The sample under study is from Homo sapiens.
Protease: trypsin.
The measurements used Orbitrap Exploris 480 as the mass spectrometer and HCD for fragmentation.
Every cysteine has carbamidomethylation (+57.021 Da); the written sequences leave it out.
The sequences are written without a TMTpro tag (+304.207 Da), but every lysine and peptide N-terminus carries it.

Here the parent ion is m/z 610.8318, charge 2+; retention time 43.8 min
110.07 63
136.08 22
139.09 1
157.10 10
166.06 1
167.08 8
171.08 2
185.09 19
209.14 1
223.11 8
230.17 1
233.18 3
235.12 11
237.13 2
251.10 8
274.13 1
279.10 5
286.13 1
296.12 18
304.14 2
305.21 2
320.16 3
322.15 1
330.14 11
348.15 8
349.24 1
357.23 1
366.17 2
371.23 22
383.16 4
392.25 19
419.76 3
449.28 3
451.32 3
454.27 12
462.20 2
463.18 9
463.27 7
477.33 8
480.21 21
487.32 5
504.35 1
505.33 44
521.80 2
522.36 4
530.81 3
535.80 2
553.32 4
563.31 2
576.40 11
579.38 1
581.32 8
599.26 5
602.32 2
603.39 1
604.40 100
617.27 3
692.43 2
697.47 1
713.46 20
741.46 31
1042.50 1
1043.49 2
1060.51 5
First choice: SIVHPSYN (prob. 99%)
Modified residues: only the fixed ones; Elemental formula: C49[13C]7H86N12[15N]2O16; Cleavages seen: 6 of 7; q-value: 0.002; From protein: Serine protease 1 (PRSS1, P00760); Location: 93-100; Termini: one end was not made by the enzyme
Labelled peaks: y2 at 296.12; y3 at 383.16; y4 at 480.21; y5 at 617.27; b1 at 392.25; b2 at 505.33; b3 at 604.40; b4 at 741.46; b4^2+ at 371.23; b5^2+ at 419.76; b6^2+ at 463.27; y2-NH3 at 279.10; y4-H2O at 462.20; y4-NH3 at 463.18; y5-H2O at 599.26; b2-H2O at 487.32; b6-H2O^2+ at 454.27; b7-H2O^2+ at 535.80; a2 at 477.33; a3 at 576.40; a4 at 713.46; p-NH3^2+ at 602.32; PS-CO internal at 157.10; PS-H2O internal at 167.08; PS internal at 185.09; VH-CO internal at 209.14; SY-CO internal at 223.11; HP internal at 235.12; VH internal at 237.13; SY internal at 251.10; HPS-H2O internal at 304.14; HPS internal at 322.15; PSY-H2O internal at 330.14; PSY internal at 348.15; imm(H) at 110.07; imm(Y) at 136.08; tag ion at 305.21